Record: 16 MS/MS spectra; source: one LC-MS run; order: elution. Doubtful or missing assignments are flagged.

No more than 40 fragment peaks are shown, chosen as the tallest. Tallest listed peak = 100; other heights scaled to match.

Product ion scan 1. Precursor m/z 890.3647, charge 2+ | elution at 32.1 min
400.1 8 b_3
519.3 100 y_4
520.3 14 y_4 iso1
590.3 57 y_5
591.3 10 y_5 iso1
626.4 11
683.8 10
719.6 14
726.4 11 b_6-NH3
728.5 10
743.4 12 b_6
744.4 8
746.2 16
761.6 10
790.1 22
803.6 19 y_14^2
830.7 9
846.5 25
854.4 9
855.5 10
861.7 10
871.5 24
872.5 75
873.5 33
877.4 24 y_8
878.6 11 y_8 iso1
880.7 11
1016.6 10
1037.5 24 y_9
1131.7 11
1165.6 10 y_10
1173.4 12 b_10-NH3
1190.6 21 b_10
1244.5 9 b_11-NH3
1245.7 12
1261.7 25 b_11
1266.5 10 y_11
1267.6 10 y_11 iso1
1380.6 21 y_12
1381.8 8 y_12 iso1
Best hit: C[+71.0371]PQNTQC[+57.0215]SAEAPSC[+57.0215]R
Probability: 90%
Chemical formula: C67H110N24O27S3

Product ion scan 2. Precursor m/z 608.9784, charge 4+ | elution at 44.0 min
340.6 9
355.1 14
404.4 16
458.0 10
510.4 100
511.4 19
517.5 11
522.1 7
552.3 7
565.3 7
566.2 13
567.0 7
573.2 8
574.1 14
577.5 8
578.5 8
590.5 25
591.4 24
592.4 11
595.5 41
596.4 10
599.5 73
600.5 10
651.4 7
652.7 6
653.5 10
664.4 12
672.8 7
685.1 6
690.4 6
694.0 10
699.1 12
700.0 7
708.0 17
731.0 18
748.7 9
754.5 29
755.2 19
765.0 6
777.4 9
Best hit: no reliable match

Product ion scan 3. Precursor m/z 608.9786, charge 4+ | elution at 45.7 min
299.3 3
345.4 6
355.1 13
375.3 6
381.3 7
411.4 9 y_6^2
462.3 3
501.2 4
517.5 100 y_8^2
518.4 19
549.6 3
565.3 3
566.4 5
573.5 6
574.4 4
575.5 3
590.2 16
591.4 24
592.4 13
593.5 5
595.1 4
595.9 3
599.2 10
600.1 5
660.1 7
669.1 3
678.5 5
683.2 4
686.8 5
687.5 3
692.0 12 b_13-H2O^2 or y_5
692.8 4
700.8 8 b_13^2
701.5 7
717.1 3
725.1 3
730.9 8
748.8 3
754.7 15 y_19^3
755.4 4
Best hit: GDAC[+57.0215]DHDDDNDGIPDD[+14.0157]KDNC[+57.0215]R
Probability: 15%
Close rivals: GDAC[+57.0215]DHDDDNDGIPDDKD[+14.0157]NC[+57.0215]R 10%; GDAC[+57.0215]DHDDDNDGIPD[+14.0157]DKDNC[+57.0215]R 10%
Same sequence; the site is what is uncertain.

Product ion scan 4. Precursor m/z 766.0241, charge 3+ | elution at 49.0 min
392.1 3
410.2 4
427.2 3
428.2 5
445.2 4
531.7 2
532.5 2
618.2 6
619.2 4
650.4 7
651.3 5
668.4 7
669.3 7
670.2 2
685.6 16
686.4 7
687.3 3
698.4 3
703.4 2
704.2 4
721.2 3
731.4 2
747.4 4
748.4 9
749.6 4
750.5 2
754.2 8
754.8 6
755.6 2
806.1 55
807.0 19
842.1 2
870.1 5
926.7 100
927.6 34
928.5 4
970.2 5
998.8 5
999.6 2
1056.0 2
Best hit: no reliable match

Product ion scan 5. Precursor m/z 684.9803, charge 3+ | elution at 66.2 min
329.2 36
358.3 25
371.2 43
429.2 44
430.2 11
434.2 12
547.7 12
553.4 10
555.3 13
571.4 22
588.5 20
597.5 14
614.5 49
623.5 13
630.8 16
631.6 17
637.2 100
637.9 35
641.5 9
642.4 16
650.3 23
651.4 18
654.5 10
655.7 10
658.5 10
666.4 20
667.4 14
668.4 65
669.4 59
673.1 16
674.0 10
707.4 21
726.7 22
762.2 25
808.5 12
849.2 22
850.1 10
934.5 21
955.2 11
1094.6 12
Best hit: unknown

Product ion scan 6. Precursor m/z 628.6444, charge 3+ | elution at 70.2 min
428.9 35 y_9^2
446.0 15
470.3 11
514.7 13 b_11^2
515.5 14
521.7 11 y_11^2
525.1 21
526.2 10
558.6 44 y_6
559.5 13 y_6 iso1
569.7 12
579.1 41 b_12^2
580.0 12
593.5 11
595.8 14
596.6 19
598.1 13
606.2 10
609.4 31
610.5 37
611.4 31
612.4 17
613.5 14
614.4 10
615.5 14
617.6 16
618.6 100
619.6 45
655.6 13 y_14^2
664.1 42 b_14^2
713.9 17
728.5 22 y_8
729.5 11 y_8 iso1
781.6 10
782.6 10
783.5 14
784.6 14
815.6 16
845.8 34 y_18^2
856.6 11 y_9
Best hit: GHP[+15.9949]GPP[+15.9949]GPP[+15.9949]GEQGLP[+15.9949]GLAGK
Probability: 30%

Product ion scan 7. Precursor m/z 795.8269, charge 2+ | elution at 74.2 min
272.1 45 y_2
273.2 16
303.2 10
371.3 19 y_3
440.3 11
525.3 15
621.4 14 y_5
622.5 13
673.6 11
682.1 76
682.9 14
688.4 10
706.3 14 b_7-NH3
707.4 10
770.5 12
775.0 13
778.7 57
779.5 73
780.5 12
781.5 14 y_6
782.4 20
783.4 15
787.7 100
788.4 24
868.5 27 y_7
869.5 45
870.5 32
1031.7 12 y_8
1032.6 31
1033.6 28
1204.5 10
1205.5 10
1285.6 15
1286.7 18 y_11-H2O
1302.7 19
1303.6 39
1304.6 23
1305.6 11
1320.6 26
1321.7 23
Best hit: DNGN[+0.9840]GTYSC[+57.0215]SYVPR
Probability: 30%
Close rivals: DN[+0.9840]GNGTYSC[+57.0215]SYVPR 10%
Same sequence; the site is what is uncertain.

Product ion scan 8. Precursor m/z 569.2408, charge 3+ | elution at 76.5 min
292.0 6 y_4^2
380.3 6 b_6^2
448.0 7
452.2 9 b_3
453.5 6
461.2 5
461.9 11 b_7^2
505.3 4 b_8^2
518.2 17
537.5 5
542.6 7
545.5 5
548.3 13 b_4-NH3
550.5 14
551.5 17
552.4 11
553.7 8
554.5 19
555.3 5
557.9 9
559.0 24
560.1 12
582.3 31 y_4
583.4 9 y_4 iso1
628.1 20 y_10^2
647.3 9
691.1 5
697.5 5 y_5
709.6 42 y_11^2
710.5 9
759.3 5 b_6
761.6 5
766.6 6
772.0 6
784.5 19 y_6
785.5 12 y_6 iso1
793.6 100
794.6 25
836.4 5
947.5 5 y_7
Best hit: C[+71.0371]NYLGHYSDPM[+15.9949]YR
Probability: 60%
Close rivals: C[+71.0371]NYLGHYSDP[+15.9949]MYR 10%
Same sequence; the site is what is uncertain.

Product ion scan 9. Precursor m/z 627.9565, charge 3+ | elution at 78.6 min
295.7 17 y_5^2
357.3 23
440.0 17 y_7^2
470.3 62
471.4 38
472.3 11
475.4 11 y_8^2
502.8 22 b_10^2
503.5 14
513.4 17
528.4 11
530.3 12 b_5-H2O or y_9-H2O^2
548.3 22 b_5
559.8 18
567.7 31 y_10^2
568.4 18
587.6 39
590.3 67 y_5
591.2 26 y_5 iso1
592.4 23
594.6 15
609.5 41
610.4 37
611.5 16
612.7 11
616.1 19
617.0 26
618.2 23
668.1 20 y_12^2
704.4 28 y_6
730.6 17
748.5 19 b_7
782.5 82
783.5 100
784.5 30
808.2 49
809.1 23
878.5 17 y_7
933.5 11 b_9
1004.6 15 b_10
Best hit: SPYTVTVGQAC[+71.0371]NPSAC[+57.0215]R
Probability: 40%

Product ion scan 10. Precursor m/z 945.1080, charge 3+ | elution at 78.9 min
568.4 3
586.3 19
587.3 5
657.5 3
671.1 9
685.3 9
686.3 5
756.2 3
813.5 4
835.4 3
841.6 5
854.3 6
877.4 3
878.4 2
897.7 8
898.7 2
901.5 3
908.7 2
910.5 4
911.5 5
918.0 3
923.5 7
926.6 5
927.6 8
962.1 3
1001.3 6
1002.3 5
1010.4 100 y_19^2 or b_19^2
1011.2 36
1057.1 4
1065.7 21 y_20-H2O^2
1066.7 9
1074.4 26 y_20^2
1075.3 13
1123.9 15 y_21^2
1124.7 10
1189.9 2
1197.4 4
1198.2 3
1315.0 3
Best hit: QAQQMVQPQSPVAVSQSKPGC[+57.0215]YDN[+0.9840]GK
Probability: 70%
Close rivals: QAQQMVQPQSPVAVSQ[+0.9840]SKPGC[+57.0215]YDNGK 15%
Same sequence; the site is what is uncertain.

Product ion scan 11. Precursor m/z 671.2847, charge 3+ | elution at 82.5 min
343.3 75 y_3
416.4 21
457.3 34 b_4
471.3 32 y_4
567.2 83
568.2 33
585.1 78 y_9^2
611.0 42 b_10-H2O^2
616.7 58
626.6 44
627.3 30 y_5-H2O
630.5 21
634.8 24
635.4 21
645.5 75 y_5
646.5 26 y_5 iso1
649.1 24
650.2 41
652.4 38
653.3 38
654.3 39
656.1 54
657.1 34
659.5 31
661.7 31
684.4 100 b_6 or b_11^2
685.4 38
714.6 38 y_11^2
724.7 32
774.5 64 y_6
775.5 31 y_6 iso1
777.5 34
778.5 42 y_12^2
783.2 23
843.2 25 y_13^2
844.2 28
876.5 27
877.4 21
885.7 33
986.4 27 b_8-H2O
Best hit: NNVEQVC[+57.0215]C[+57.0215]SFEC[+71.0371]QPAR
Probability: 90%
Chemical formula: C80H126N26O29S3

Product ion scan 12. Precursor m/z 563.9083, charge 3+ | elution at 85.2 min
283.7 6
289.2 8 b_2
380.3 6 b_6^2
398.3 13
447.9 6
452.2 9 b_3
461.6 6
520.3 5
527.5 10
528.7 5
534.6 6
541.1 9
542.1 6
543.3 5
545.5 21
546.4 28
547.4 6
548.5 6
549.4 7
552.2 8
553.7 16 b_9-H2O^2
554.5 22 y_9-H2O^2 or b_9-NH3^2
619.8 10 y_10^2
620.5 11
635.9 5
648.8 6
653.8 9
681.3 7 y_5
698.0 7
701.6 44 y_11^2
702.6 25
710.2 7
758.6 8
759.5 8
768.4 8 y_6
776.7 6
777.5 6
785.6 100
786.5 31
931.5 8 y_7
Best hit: C[+71.0371]NYLGHYSDPMYR
Probability: 75%

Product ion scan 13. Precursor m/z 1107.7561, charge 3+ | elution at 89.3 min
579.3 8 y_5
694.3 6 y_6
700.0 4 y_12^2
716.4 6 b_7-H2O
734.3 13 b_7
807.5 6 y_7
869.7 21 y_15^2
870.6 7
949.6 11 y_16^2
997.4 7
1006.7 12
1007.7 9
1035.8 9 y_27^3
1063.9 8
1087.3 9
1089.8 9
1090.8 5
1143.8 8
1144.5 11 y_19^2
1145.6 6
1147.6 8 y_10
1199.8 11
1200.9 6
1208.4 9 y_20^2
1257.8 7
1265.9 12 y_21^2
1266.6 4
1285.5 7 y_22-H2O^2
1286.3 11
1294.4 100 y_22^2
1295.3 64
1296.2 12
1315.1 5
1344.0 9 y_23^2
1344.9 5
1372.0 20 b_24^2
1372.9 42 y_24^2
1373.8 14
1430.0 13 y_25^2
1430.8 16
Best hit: DTDMDGVGDQC[+57.0215]DN[+0.9840]C[+57.0215]PLEHNPDQLDSDSDR
Probability: 35%
Close rivals: DTDMDGVGDQ[+0.9840]C[+57.0215]DNC[+57.0215]PLEHNPDQLDSDSDR 30%; DTDMDGVGDQC[+57.0215]DNC[+57.0215]PLEHN[+0.9840]PDQLDSDSDR 25%; DTDMDGVGDQC[+57.0215]DNC[+57.0215]PLEHNPDQ[+0.9840]LDSDSDR 5%
Same sequence; the site is what is uncertain.

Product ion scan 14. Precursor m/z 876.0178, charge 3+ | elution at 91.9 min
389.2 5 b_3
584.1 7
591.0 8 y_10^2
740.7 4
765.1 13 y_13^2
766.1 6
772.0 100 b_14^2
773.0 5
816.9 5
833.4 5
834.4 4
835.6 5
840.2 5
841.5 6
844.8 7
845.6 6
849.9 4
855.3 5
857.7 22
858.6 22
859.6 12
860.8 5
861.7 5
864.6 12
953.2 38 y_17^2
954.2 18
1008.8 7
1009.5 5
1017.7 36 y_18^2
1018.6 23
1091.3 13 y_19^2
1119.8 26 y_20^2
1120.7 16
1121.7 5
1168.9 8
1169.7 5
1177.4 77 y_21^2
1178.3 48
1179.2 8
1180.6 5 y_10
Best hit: C[+57.0215]LDGFEGDGFSC[+57.0215]TPSNPC[+71.0371]SHPDR
Probability: 35%

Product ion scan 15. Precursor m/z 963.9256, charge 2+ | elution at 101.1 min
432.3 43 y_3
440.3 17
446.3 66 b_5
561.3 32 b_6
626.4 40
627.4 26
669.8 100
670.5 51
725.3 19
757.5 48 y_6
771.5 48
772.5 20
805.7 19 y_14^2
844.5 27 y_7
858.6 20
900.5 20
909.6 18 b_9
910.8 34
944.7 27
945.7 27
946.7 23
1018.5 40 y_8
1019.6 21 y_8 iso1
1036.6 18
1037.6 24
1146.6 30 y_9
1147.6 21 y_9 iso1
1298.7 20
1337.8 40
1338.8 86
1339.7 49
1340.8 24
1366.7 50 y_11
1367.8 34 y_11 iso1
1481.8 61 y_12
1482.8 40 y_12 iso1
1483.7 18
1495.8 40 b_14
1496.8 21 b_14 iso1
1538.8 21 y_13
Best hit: LGFAGDGYQC[+71.0371]SPIDPC[+57.0215]R
Probability: 90%
Chemical formula: C82H123N23O27S2

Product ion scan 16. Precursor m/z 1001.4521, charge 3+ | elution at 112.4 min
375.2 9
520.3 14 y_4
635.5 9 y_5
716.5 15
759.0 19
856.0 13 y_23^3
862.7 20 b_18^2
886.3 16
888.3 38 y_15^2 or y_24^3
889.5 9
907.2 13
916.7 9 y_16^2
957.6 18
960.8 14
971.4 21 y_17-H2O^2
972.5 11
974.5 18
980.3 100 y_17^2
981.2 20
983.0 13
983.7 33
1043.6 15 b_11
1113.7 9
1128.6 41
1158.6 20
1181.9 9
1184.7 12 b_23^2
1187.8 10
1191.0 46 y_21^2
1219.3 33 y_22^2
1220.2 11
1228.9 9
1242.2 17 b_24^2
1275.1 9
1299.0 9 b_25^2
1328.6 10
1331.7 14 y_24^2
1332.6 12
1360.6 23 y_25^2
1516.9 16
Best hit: GPEGPQGP[+15.9949]P[+15.9949]GHQGP[+15.9949]P[+15.9949]GPDEC[+57.0215]EILDIIM[+15.9949]K
Probability: 15%
Close rivals: GPEGPQGP[+15.9949]P[+15.9949]GHQGPP[+15.9949]GP[+15.9949]DEC[+57.0215]EILDIIM[+15.9949]K 15%
Same sequence; the site is what is uncertain.

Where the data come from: Sample source (organism): Homo sapiens. The study compares the proteome of ruptured (ulcerated) regions of human carotid atherosclerotic plaques with stable plaque tissue from the same specimens, using the PROTOMAP approach. Sample conditions: material: carotid atherosclerotic plaque tissue; clinical group: carotid atherosclerosis; method: SDS-PAGE in-gel tryptic digest, label-free LC-MS/MS; fraction: gel band 3. The protease used was trypsin. Fragmentation method: CID. MS2 resolution: low (0.5 m/z tolerance).